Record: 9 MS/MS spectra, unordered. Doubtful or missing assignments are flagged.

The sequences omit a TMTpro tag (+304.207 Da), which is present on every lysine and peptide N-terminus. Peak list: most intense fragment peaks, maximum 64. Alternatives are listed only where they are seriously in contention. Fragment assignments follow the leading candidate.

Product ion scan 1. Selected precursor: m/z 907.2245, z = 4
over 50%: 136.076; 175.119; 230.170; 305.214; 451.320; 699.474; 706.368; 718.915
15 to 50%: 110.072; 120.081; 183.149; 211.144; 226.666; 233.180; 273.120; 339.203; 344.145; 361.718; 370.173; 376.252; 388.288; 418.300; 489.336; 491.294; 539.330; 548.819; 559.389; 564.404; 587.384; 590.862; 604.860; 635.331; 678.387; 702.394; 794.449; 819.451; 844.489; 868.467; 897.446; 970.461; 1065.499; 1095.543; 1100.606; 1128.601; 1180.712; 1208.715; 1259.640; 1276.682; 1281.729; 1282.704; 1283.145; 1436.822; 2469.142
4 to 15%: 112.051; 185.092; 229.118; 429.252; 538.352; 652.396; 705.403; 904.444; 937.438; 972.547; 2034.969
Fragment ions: y1 (175.119), y6 (1128.601), y7 (1259.640), y16(2+) (1095.543), b3(2+) (361.718), b7 (1208.715), b7(2+) (604.860), b9 (1436.822), b9(2+) (718.915), y2-NH3 (273.120), b3-NH3 (705.403), b4-NH3 (868.467), b8-H2O(2+) (652.396), a7 (1180.712), internal PSGQ (370.173), imm(F) (120.081), imm(Y) (136.076), cleaved tag (305.214)
Candidates, best first:
* FNRYPLIIDPSGQATEFIMNEYKDR [90%]
Theoretical neutral mass: 3624.8896 Da | Species: Homo sapiens | Residues the ladder does not order: F1-R3, Y4-I7, I8-D9, P10-I18, N20-D24

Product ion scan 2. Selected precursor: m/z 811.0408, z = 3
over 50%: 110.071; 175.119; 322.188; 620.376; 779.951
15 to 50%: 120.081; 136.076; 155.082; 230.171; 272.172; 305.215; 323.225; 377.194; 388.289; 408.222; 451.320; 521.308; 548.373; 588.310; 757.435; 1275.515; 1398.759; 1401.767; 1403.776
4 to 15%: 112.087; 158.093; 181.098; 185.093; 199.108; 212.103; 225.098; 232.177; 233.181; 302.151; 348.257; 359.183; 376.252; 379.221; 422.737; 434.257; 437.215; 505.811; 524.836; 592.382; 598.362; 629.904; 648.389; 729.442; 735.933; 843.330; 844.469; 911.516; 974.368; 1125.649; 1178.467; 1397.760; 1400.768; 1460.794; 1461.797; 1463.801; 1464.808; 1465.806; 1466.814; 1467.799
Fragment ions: y1 (175.119), y2 (322.188), y3 (437.215), y7 (843.330), y8 (974.368), y10 (1178.467), y11 (1275.515), b1 (408.222), b2 (521.308), b3 (620.376), b4 (757.435), b4(2+) (379.221), b5 (844.469), b5(2+) (422.737), y1-NH3 (158.093), a3 (592.382), a4 (729.442), internal PG (155.082), internal PT-H2O (181.098), internal SP (185.093), internal PT (199.108), internal NP (212.103), internal HS (225.098), internal PGF (302.151), imm(H) (110.071), imm(R-NH3) (112.087), imm(F) (120.081), cleaved tag (305.215)
Candidates, best first:
* CIVHSPTNPGFMTCSDDFR [99%]
Theoretical neutral mass: 2430.1091 Da | Species: Homo sapiens | Residues the ladder does not order: P6-N8, G10-F11, T13-D16

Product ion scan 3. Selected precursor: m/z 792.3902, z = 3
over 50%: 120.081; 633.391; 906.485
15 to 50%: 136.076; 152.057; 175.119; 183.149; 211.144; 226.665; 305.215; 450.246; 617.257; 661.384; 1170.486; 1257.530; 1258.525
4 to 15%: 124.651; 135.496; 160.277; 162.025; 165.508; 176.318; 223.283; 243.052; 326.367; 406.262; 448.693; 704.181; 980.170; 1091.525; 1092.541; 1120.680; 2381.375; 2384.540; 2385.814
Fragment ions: y1 (175.119), y3 (450.246), y9 (1170.486), y10 (1257.530), b1 (406.262), b3 (633.391), b6 (906.485), imm(F) (120.081), cleaved tag (305.215), y10 M+1 (1258.525)
Candidates, best first:
* TLNASDVLSAMEEMEFQR [90%]
Theoretical neutral mass: 2374.1469 Da | Species: Homo sapiens | Residues the ladder does not order: L2-N3, A4-D6, V7-L8, A10-E15, F16-Q17

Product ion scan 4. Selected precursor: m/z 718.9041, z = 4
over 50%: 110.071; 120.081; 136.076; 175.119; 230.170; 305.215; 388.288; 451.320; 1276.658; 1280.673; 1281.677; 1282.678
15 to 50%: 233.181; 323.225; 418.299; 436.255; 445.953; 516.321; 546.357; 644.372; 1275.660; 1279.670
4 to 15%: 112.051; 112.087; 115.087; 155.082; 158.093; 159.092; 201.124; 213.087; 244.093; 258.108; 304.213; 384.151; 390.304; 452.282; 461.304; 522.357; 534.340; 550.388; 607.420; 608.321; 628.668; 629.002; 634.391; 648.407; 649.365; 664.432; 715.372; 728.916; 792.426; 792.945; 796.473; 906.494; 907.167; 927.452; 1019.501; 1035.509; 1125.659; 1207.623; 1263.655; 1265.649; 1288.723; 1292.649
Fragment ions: y1 (175.119), y2 (607.420), y2(2+) (304.213), y6 (1125.659), y7 (1288.723), b1 (452.282), b7(2+) (728.916), b8(2+) (792.945), y1-NH3 (158.093), imm(R-NH3) (112.087), imm(F) (120.081), imm(Y) (136.076), cleaved tag (305.215)
Candidates, best first:
* FKVESEQQYFEIEKR [90%]
Theoretical neutral mass: 2871.5952 Da | Species: Homo sapiens | Residues the ladder does not order: K2-Q7, F10-E13

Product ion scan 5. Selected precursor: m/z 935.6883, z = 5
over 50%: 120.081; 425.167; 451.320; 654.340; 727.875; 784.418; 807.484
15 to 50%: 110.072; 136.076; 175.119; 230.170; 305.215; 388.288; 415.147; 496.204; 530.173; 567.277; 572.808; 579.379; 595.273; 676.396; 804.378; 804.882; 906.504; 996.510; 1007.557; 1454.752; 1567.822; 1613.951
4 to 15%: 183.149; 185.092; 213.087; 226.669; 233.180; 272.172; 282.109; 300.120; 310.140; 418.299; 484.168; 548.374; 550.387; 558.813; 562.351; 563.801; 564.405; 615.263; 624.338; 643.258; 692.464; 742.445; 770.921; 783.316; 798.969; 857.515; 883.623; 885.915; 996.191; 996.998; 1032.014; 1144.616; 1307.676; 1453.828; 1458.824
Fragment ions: y1 (451.320), y2 (883.623), y8 (1613.951), y8(2+) (807.484), b4 (676.396), b6 (906.504), b7 (1007.557), b8 (1144.616), b8(2+) (572.808), b9 (1307.676), b9(2+) (654.340), b10 (1454.752), b10(2+) (727.875), b11 (1567.822), b11(2+) (784.418), b16(2+) (1032.014), y8-NH3(2+) (798.969), b8-H2O(2+) (563.801), internal PS (185.092), internal PD (213.087), internal PSD-H2O (282.109), internal PSD (300.120), internal PPD (310.140), internal PSDD (415.147), internal PPDD (425.167), internal PPDDA (496.204), internal PSDDD (530.173), internal PPDDAV (595.273), internal PSDDDL (643.258), imm(H) (110.072), imm(F) (120.081), imm(Y) (136.076), cleaved tag (305.215)
Candidates, best first:
* GTNVMVTHYFLPPDDAVPSDDDLGTVPDYNQLKK [90%]
Theoretical neutral mass: 4673.4145 Da | Species: Homo sapiens | Residues the ladder does not order: G1-V4, M5-V6, P12-A16, V17-V26, P27-L32

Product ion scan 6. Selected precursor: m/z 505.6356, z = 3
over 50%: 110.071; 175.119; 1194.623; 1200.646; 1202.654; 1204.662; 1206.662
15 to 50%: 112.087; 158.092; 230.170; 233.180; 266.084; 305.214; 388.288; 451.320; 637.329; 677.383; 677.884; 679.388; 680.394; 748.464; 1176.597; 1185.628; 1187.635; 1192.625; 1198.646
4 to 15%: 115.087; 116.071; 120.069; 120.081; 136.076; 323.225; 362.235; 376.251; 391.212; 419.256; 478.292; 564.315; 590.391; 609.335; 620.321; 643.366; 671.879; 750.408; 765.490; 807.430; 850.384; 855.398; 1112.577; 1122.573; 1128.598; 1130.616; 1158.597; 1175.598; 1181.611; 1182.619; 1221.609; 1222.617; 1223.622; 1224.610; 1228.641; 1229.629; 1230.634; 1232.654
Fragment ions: y1 (175.119), y4 (765.490), b1 (362.235), b2 (419.256), b4 (637.329), b5 (750.408), b6 (807.430), y1-NH3 (158.092), y2-NH3 (590.391), y4-NH3 (748.464), a3 (478.292), a4 (609.335), imm(R-NH3) (112.087), cleaved tag (305.214)
Candidates, best first:
* GGSMLGTKR [99%]
Theoretical neutral mass: 1513.8896 Da | Species: Homo sapiens | Residues the ladder does not order: S3-M4, T7-K8

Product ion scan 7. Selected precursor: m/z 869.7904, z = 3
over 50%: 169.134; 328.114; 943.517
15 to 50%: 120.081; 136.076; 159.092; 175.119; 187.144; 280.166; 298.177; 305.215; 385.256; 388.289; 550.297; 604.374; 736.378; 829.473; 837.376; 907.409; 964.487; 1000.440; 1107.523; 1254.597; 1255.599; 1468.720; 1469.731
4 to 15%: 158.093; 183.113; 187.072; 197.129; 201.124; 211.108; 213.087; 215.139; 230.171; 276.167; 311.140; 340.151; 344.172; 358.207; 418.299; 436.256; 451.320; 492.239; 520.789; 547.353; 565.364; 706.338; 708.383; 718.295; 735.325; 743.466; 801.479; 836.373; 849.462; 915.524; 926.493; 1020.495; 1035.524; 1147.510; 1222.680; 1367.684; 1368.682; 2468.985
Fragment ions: y1 (175.119), y7(2+) (358.207), y9 (943.517), y10(2+) (520.789), y1-NH3 (158.093), y9-NH3 (926.493), cleaved tag (305.215)
Candidates, best first:
* VM[Oxidation]VMRRHCHPPDLGGLEALR [40%]
* VMVM[Oxidation]RRHCHPPDLGGLEALR [20%]
* anything else [40%]

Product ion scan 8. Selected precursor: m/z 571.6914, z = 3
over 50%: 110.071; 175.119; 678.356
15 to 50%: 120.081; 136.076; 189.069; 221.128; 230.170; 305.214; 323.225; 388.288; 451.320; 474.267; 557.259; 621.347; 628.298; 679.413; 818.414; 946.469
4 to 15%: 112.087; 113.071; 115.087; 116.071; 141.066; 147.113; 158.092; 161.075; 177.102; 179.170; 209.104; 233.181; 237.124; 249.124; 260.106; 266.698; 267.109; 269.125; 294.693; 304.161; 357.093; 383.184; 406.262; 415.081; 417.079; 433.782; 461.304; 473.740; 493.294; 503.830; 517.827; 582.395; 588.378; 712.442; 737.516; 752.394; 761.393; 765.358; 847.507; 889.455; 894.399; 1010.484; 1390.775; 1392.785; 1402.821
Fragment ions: y1 (451.320), y3 (679.413), y5 (847.507), b1 (737.516), b2(2+) (433.782), b4(2+) (517.827), cleaved tag (305.214)
Candidates, best first:
* KEPAPMK [90%]
Theoretical neutral mass: 1712.0476 Da | Species: Homo sapiens | Residues the ladder does not order: P3-A4, P5-M6

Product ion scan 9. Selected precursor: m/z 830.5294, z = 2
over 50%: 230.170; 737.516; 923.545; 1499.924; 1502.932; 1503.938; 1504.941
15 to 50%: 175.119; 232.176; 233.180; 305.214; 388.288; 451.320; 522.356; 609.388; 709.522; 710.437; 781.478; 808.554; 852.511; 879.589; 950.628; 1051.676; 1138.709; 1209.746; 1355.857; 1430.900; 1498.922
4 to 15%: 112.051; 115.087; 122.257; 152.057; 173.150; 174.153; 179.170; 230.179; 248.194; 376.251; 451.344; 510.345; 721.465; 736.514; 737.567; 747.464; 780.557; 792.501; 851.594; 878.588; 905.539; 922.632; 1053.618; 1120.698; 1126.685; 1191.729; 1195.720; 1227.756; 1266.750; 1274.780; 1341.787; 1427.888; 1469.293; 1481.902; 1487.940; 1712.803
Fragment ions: y1 (451.320), y2 (522.356), y3 (609.388), y4 (710.437), y5 (781.478), y6 (852.511), y7 (923.545), b1 (737.516), b2 (808.554), b3 (879.589), b4 (950.628), b5 (1051.676), b6 (1138.709), b7 (1209.746), y7-H2O (905.539), b6-H2O (1120.698), b7-H2O (1191.729), a1 (709.522), a2 (780.557), a3 (851.594), a4 (922.632), cleaved tag (305.214)
Candidates, best first:
* KAAATSAK [99%]
Theoretical neutral mass: 1659.0501 Da | Species: Homo sapiens | Residues the ladder does not order: none

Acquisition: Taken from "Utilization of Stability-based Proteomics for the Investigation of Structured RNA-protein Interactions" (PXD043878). Sample origin: Homo sapiens. Recorded for this sample: strain: LNCaP; material: nuclear lysate. Protein digestion was performed with trypsin. Instrument: Orbitrap Exploris 480 (fragmentation by HCD).